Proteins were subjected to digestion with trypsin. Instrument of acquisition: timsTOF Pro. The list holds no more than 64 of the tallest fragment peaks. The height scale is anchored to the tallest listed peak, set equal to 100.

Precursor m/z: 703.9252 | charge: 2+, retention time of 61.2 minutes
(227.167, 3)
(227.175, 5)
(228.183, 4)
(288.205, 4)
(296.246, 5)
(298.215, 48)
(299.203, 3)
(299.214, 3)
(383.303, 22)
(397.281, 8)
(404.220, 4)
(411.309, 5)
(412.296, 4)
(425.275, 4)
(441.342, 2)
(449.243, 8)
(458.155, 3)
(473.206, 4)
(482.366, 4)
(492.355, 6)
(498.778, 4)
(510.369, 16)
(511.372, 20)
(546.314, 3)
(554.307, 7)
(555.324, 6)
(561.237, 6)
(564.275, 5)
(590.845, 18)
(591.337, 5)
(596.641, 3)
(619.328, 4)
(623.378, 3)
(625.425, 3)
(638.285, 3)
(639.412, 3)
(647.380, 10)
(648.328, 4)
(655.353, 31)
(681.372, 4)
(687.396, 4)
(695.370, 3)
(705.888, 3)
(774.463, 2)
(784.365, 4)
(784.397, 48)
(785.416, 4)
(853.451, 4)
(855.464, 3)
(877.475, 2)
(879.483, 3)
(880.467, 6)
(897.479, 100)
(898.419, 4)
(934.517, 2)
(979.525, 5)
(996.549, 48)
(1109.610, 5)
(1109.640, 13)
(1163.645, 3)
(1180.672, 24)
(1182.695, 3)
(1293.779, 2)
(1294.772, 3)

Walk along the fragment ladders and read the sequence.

The 2+ precursor at m/z 703.9252 corresponds to a neutral mass of 1405.836 Da.

Start at 19.018 (water plus a proton) and follow the y series from the C-terminus:
y2 288.205: +269.187 = a gap consistent with L/I + R
y4 554.307: +266.102 = a gap consistent with E + H
y5 655.353: +101.046 = T
y6 784.397: +129.044 = E
y7 897.479: +113.082 = L/I
y8 996.549: +99.070 = V
y9 1109.640: +113.091 = L/I
y10 1180.672: +71.032 = A
From the end of the y ladder to the whole peptide (MH+): 226.17 = perhaps L/I + L/I

b series, N-terminal residue first, counted from a proton (1.007):
b2 227.175: +226.168 = perhaps L/I + L/I
b3 298.215: +71.040 = A
b5 510.369: +212.154 = a gap consistent with L/I + V

From these steps alone: <226.168>ALVLET<266.102><269.187>. Leu and Ile weigh the same, so both are written L.

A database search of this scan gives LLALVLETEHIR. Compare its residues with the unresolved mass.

LL weighs 226.168, for the gap of 226.168.
EH weighs 266.102, for the gap of 266.102.
IR weighs 269.185, for the gap of 269.187.
Total: 1405.829 Da calculated, 1405.836 Da from the precursor.

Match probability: 0.99
Peak labels:
b2	227.175
y2	288.205
b3	298.215
internal-LALV	397.281
y7^2	449.243
b5-H2O	492.355
y8^2	498.778
b5	510.369
y9-H2O^2	546.314
y4	554.307
y9^2	555.324
y10^2	590.845
y11^2	647.380
y5	655.353
y6	784.397
y7-H2O	879.483
y7-NH3	880.467
y7	897.479
y8-NH3	979.525
y8	996.549
y9	1109.640
y10-NH3	1163.645
y10	1180.672